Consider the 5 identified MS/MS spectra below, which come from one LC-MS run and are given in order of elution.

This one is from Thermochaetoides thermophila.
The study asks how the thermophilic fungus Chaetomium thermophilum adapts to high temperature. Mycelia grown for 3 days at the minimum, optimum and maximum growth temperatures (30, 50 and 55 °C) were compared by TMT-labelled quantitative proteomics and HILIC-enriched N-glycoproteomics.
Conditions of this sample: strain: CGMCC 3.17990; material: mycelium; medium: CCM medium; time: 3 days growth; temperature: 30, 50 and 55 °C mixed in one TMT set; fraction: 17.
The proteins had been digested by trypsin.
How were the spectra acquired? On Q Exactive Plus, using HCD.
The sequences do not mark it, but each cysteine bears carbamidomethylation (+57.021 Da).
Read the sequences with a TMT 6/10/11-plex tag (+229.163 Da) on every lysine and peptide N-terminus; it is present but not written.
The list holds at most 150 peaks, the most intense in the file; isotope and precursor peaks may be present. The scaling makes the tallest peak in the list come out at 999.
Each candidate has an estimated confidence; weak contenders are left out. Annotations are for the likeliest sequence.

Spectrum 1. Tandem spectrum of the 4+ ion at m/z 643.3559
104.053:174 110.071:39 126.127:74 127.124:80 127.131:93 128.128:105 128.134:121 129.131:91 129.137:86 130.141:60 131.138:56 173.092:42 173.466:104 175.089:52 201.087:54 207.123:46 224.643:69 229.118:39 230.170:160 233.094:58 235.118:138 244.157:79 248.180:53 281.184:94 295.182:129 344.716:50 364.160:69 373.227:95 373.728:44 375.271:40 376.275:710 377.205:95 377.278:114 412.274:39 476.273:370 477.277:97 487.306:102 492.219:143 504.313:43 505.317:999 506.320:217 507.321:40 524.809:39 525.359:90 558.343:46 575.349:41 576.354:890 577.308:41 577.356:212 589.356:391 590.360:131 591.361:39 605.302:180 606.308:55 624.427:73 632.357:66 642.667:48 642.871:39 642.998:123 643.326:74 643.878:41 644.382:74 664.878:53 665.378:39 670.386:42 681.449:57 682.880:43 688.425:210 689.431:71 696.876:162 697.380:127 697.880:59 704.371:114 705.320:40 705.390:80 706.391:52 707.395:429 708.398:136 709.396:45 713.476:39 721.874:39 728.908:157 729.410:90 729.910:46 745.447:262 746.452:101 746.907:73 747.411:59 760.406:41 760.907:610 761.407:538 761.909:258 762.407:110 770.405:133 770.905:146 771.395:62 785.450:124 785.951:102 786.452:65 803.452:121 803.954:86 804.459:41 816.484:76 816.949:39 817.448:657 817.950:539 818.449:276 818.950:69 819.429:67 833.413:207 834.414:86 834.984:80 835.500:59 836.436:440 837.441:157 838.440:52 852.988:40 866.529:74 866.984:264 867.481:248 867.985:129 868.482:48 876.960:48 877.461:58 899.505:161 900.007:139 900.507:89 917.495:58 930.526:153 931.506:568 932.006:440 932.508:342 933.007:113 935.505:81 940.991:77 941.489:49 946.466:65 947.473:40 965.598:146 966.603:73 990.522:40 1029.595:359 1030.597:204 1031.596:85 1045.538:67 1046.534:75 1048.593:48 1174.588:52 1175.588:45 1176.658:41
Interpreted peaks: 376.275 y(1)+, 505.317 y(2)+, 576.354 y(3)+, 707.395 y(4)+, 836.436 y(5)+, 935.505 y(6)+, 1048.593 y(7)+, 1176.658 y(8)+, 721.874 y(10)++, 770.405 y(11)++, 876.960 y(14)++, 940.991 y(16)++, 990.522 y(17)++, 377.205 b(1)+, 476.273 b(2)+, 589.356 b(3)+, 688.425 b(4)+, 745.447 b(5)+, 816.484 b(6)+, 930.526 b(8)+, 1029.595 b(9)+, 632.357 b(11)++, 696.876 b(12)++, 760.907 b(13)++, 817.448 b(14)++, 866.984 b(15)++, 931.506 b(16)++, 487.306 y(2)-H2O+, 244.157 y(2)-H2O++, 558.343 y(3)-H2O+, 917.495 y(6)-H2O+, 412.274 b(2)-CH4SO+, 525.359 b(3)-CH4SO+, 624.427 b(4)-CH4SO+, 681.449 b(5)-CH4SO+, 866.529 b(8)-CH4SO+, 965.598 b(9)-CH4SO+, 173.092 internal-AE-CO, 201.087 internal-AE, 207.123 internal-PH-CO, 229.118 internal-VE, 235.118 internal-PH, 364.160 internal-PHE, 492.219 internal-PHEQ, 605.302 internal-PHEQL, 704.371 internal-PHEQLV, 104.053 Imm-M, 110.071 Imm-H, 230.170 tag ion, 126.127 reporter ion, 127.124 reporter ion, 127.131 reporter ion, 128.128 reporter ion, 128.134 reporter ion, 129.131 reporter ion, 129.137 reporter ion, 130.141 reporter ion, 131.138 reporter ion, 377.278 y(1)+ M+1, 477.277 b(2)+ M+1, 506.320 y(2)+ M+1, 507.321 y(2)+ M+2, 577.356 y(3)+ M+1, 590.360 b(3)+ M+1, 591.361 b(3)+ M+2, 606.308 internal-PHEQL M+1, 689.431 b(4)+ M+1, 697.380 b(12)++ M+1, 697.880 b(12)++ M+2, 708.398 y(4)+ M+1, 709.396 y(4)+ M+2, 746.452 b(5)+ M+1, 761.407 b(13)++ M+1, 761.909 b(13)++ M+2, 762.407 b(13)++ M+3, 770.905 y(11)++ M+1, 817.950 b(14)++ M+1, 818.449 b(14)++ M+2, 818.950 b(14)++ M+3, 837.441 y(5)+ M+1, 838.440 y(5)+ M+2, 867.481 b(15)++ M+1, 867.985 b(15)++ M+2, 868.482 b(15)++ M+3, 877.461 y(14)++ M+1, 932.006 b(16)++ M+1, 932.508 b(16)++ M+2, 933.007 b(16)++ M+3, 941.489 y(16)++ M+1, 966.603 b(9)-CH4SO+ M+1, 1030.597 b(9)+ M+1, 1031.596 b(9)+ M+2
Best match: M(+15.99)VLVGAGGVPHEQLVEMAEK isolated at M+2
How sure: 99%
Molecular formula: C107[13C]8H192N26[15N]2O33S2
Backbone bonds with an ion: 18 of 19
Protein match: mitochondrial processing peptidase (CTHT_0055060, G0SBW8)
Order taken from the database: none

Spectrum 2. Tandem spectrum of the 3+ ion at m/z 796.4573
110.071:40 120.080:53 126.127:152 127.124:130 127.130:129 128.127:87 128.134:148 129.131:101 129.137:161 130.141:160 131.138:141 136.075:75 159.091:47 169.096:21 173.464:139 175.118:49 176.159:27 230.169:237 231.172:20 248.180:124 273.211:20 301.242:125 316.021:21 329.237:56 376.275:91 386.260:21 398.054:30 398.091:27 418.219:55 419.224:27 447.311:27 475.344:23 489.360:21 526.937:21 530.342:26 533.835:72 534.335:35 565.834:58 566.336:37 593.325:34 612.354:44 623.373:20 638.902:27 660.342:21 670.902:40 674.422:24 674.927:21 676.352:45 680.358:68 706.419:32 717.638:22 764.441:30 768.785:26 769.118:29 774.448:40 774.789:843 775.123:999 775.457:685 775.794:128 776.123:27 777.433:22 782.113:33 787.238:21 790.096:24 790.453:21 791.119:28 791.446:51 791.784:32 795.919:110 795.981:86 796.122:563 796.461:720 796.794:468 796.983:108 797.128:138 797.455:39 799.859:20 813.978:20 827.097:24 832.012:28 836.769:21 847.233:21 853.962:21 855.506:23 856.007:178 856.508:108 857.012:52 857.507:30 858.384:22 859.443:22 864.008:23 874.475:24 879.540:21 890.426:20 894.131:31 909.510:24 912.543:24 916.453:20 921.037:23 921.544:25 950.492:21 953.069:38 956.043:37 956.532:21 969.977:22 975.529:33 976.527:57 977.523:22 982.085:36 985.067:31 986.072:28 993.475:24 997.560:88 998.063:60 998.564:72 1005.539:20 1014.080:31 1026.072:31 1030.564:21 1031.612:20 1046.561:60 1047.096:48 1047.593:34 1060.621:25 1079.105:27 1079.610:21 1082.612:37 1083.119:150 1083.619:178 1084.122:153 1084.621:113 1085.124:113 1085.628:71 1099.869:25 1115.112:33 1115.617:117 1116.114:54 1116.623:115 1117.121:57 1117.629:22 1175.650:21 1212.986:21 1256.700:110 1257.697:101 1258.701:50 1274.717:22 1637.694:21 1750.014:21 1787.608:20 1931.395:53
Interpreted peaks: 175.118 y(1)+, 418.219 y(3)+, 660.342 y(5)+, 874.475 y(7)+, 975.529 y(8)+, 1046.561 y(9)+, 1256.700 y(11)+, 856.007 y(13)++, 956.043 y(15)++, 329.237 b(1)+, 676.352 b(4)+, 565.834 b(6)++, 670.902 b(8)++, 706.419 b(9)++, 864.008 b(12)++, 985.067 b(14)++, 612.354 b(4)-CH4SO+, 855.506 b(12)-NH3++, 301.242 a(1)+, 774.789 precursor-CH4SO+++, 790.453 precursor-NH3+++, 796.122 precursor+++, 159.091 Imm-W, 230.169 tag ion, 126.127 reporter ion, 127.124 reporter ion, 127.130 reporter ion, 128.127 reporter ion, 128.134 reporter ion, 129.131 reporter ion, 129.137 reporter ion, 130.141 reporter ion, 131.138 reporter ion, 231.172 tag ion M+1, 419.224 y(3)+ M+1, 566.336 b(6)++ M+1, 775.123 precursor-CH4SO+++ M+1, 775.457 precursor-CH4SO+++ M+2, 775.794 precursor-CH4SO+++ M+3, 796.461 precursor+++ M+1, 796.794 precursor+++ M+2, 797.128 precursor+++ M+3, 856.508 y(13)++ M+1, 857.012 y(13)++ M+2, 857.507 y(13)++ M+3, 976.527 y(8)+ M+1, 977.523 y(8)+ M+2, 1257.697 y(11)+ M+1, 1258.701 y(11)+ M+2
Best match: VM(+15.99)AEPKPIATLTLEGWR isolated at M+1
How sure: 99%
Molecular formula: C103[13C]8H182N24[15N]2O29S
Backbone bonds with an ion: 10 of 16
Protein match: Peptidyl-tRNA hydrolase-like protein (CTHT_0015900, G0S241)
Order taken from the database: A3-E4, P5-K6, P7-I8, L11-T12, L13-E14, G15-W16

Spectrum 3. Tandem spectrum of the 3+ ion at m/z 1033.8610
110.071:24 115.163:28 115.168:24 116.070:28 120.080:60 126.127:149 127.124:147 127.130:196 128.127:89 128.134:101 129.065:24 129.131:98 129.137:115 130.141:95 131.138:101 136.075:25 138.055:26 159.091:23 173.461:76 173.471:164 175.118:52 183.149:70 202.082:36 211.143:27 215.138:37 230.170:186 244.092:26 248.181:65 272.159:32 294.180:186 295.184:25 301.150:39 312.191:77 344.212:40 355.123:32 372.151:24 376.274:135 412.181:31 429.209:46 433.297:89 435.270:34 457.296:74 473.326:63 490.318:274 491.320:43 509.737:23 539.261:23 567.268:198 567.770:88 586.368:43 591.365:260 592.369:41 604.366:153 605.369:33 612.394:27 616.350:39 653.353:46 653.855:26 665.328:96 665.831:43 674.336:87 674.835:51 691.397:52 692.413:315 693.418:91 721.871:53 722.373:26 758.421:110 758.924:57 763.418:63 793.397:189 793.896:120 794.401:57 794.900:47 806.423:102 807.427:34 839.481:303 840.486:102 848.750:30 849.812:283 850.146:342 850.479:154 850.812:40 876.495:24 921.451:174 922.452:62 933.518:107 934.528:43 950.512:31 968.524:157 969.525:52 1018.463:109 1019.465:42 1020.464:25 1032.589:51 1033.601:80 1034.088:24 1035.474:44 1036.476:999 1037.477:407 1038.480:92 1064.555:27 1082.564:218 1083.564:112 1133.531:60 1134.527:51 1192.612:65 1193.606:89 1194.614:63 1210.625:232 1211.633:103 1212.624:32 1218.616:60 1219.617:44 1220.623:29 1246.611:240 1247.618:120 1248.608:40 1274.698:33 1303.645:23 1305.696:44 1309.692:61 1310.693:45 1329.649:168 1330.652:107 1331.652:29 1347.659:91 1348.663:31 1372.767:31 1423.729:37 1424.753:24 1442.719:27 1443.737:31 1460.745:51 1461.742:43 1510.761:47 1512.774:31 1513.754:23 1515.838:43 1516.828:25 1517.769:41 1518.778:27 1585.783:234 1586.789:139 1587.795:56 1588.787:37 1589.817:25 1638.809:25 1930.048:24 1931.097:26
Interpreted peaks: 376.274 y(1)+, 433.297 y(2)+, 490.318 y(3)+, 591.365 y(4)+, 692.413 y(5)+, 839.481 y(6)+, 968.524 y(7)+, 1082.564 y(8)+, 1210.625 y(9)+, 1309.692 y(10)+, 1423.729 y(11)+, 1510.761 y(12)+, 344.212 b(1)+, 457.296 b(2)+, 604.366 b(3)+, 691.397 b(4)+, 806.423 b(5)+, 921.451 b(6)+, 1036.476 b(7)+, 1133.531 b(8)+, 1246.611 b(9)+, 1347.659 b(10)+, 1460.745 b(11)+, 1517.769 b(12)+, 950.512 y(7)-H2O+, 1064.555 y(8)-H2O+, 1192.612 y(9)-H2O+, 1193.606 y(9)-NH3+, 1018.463 b(7)-H2O+, 1329.649 b(10)-H2O+, 1218.616 a(9)+, 129.065 internal-GA, 183.149 internal-PI-CO, 202.082 internal-SN, 211.143 internal-PI, 215.138 internal-IT, 244.092 internal-NE, 272.159 internal-TLG, 294.180 internal-PIT-H2O, 301.150 internal-SNV, 312.191 internal-PIT, 372.151 internal-QNE, 429.209 internal-SNVQ, 120.080 Imm-F, 230.170 tag ion, 126.127 reporter ion, 127.124 reporter ion, 127.130 reporter ion, 128.127 reporter ion, 128.134 reporter ion, 129.131 reporter ion, 129.137 reporter ion, 130.141 reporter ion, 131.138 reporter ion, 295.184 internal-PIT-H2O M+1, 491.320 y(3)+ M+1, 592.369 y(4)+ M+1, 605.369 b(3)+ M+1, 693.418 y(5)+ M+1, 807.427 b(5)+ M+1, 840.486 y(6)+ M+1, 922.452 b(6)+ M+1, 969.525 y(7)+ M+1, 1019.465 b(7)-H2O+ M+1, 1020.464 b(7)-H2O+ M+2, 1037.477 b(7)+ M+1, 1038.480 b(7)+ M+2, 1083.564 y(8)+ M+1, 1134.527 b(8)+ M+1, 1194.614 y(9)-NH3+ M+1, 1211.633 y(9)+ M+1, 1219.617 a(9)+ M+1, 1220.623 a(9)+ M+2, 1247.618 b(9)+ M+1, 1310.693 y(10)+ M+1, 1330.652 b(10)-H2O+ M+1, 1331.652 b(10)-H2O+ M+2, 1348.663 b(10)+ M+1, 1461.742 b(11)+ M+1, 1518.778 b(12)+ M+1
Best match: NLFSDDDPITLGASNVQNEFTTGGK isolated at M+1
How sure: 99%
Molecular formula: C129[13C]8H214N32[15N]2O47
Backbone bonds with an ion: 24 of 24
Protein match: alpha-1,3-glucan synthase (CTHT_0020670, G0S3E0)
Order taken from the database: none

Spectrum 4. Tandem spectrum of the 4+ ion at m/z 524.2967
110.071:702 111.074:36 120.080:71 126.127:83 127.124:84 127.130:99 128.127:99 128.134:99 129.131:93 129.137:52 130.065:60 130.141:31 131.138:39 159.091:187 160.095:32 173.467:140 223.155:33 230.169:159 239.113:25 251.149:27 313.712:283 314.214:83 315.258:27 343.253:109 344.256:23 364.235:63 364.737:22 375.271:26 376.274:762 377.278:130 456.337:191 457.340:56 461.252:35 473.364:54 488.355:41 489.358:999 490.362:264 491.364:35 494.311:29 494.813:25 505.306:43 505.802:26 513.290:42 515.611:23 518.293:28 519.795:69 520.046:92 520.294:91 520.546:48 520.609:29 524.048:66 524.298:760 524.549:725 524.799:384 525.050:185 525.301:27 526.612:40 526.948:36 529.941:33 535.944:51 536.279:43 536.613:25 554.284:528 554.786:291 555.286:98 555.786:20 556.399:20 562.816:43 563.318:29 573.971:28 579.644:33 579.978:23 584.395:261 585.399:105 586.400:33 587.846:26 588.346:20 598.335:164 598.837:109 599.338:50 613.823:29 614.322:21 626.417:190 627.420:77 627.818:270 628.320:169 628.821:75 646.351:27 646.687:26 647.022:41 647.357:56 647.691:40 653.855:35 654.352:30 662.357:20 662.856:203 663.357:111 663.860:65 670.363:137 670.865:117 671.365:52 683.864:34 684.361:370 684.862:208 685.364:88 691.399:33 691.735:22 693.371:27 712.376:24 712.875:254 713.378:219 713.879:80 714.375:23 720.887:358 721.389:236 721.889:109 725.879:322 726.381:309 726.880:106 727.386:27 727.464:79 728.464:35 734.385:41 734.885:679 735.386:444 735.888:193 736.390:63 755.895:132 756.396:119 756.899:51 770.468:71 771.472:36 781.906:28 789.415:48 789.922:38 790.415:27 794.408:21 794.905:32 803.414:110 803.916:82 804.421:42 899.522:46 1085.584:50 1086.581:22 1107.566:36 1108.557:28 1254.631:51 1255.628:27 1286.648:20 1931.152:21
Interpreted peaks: 376.274 y(1)+, 489.358 y(2)+, 626.417 y(3)+, 313.712 y(3)++, 727.464 y(4)+, 364.235 y(4)++, 494.311 y(6)++, 562.816 y(7)++, 598.335 y(8)++, 662.856 y(9)++, 755.895 y(10)++, 343.253 b(1)+, 456.337 b(2)+, 584.395 b(3)+, 770.468 b(4)+, 899.522 b(5)+, 1107.566 b(7)+, 1254.631 b(8)+, 803.414 b(11)++, 653.855 y(9)-H2O++, 794.408 b(11)-H2O++, 794.905 b(11)-NH3++, 315.258 a(1)+, 556.399 a(3)+, 519.795 precursor-H2O++++, 520.046 precursor-NH3++++, 524.298 precursor++++, 223.155 internal-HL-CO, 239.113 internal-TH, 251.149 internal-HL, 110.071 Imm-H, 120.080 Imm-F, 159.091 Imm-W, 230.169 tag ion, 126.127 reporter ion, 127.124 reporter ion, 127.130 reporter ion, 128.127 reporter ion, 128.134 reporter ion, 129.131 reporter ion, 129.137 reporter ion, 130.141 reporter ion, 131.138 reporter ion, 111.074 Imm-H M+1, 160.095 Imm-W M+1, 314.214 y(3)++ M+1, 344.256 b(1)+ M+1, 364.737 y(4)++ M+1, 377.278 y(1)+ M+1, 457.340 b(2)+ M+1, 490.362 y(2)+ M+1, 491.364 y(2)+ M+2, 494.813 y(6)++ M+1, 520.294 precursor-NH3++++ M+1, 520.546 precursor-NH3++++ M+2, 524.549 precursor++++ M+1, 524.799 precursor++++ M+2, 525.050 precursor++++ M+3, 563.318 y(7)++ M+1, 585.399 b(3)+ M+1, 586.400 b(3)+ M+2, 598.837 y(8)++ M+1, 599.338 y(8)++ M+2, 627.420 y(3)+ M+1, 654.352 y(9)-H2O++ M+1, 663.357 y(9)++ M+1, 663.860 y(9)++ M+2, 728.464 y(4)+ M+1, 756.396 y(10)++ M+1, 756.899 y(10)++ M+2, 771.472 b(4)+ M+1, 803.916 b(11)++ M+1, 804.421 b(11)++ M+2, 1255.628 b(8)+ M+1
Best match: ILQWEADFLTHLK, carrying a sodium ion in place of a proton (+21.982 Da) at an undetermined site
How sure: 90%
Protein match: ATP synthase subunit alpha (CTHT_0073120, G0SHR7)

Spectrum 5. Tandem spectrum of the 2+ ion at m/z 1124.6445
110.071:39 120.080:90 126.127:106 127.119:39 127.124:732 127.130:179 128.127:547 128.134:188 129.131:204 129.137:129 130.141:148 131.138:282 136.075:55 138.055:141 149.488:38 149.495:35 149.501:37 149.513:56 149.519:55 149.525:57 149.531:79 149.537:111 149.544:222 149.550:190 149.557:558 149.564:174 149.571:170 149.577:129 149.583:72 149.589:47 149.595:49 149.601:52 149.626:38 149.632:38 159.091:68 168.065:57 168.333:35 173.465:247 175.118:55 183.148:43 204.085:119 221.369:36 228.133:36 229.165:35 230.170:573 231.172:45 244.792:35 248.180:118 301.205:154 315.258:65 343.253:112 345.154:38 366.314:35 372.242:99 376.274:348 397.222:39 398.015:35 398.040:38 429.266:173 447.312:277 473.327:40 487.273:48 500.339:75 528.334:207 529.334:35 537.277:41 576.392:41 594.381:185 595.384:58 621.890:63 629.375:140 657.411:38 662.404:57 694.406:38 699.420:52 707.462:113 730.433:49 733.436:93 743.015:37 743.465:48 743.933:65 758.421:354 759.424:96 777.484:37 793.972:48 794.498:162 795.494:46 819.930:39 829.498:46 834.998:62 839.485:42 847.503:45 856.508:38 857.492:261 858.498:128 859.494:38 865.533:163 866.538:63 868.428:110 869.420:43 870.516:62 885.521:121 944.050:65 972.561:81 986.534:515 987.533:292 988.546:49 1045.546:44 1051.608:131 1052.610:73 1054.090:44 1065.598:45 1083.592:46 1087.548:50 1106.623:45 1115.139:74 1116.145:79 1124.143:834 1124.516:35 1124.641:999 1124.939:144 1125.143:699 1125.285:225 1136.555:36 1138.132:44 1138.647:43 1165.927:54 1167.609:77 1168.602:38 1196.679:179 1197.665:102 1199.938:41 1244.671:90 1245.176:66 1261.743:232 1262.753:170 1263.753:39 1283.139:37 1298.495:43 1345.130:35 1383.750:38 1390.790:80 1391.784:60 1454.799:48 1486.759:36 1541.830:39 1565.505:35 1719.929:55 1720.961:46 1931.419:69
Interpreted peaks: 376.274 y(1)+, 447.312 y(2)+, 594.381 y(3)+, 707.462 y(4)+, 794.498 y(5)+, 865.533 y(6)+, 1051.608 y(7)+, 1261.743 y(9)+, 1390.790 y(10)+, 1719.929 y(13)+, 301.205 b(1)+, 372.242 b(2)+, 429.266 b(3)+, 528.334 b(4)+, 629.375 b(5)+, 758.421 b(6)+, 857.492 b(7)+, 986.534 b(8)+, 1083.592 b(9)+, 1196.679 b(10)+, 839.485 b(7)-H2O+, 500.339 a(4)+, 730.433 a(6)+, 829.498 a(7)+, 1115.139 precursor-H2O++, 1124.143 precursor++, 228.133 internal-AGV, 345.154 internal-WAS, 397.222 internal-PIW, 120.080 Imm-F, 159.091 Imm-W, 230.170 tag ion, 126.127 reporter ion, 127.119 reporter ion, 127.124 reporter ion, 127.130 reporter ion, 128.127 reporter ion, 128.134 reporter ion, 129.131 reporter ion, 129.137 reporter ion, 130.141 reporter ion, 131.138 reporter ion, 231.172 tag ion M+1, 529.334 b(4)+ M+1, 595.384 y(3)+ M+1, 759.424 b(6)+ M+1, 858.498 b(7)+ M+1, 859.494 b(7)+ M+2, 866.538 y(6)+ M+1, 987.533 b(8)+ M+1, 1052.610 y(7)+ M+1, 1124.641 precursor++ M+1, 1125.143 precursor++ M+2, 1262.753 y(9)+ M+1, 1263.753 y(9)+ M+2, 1391.784 y(10)+ M+1
Best match: AAGVTEVEPIWASLFAK isolated at M+1
How sure: 99%
Molecular formula: C100[13C]8H169N21[15N]2O28
Backbone bonds with an ion: 16 of 16
Protein match: Large ribosomal subunit protein P1 (CTHT_0063710, G0SEG9)
Order taken from the database: none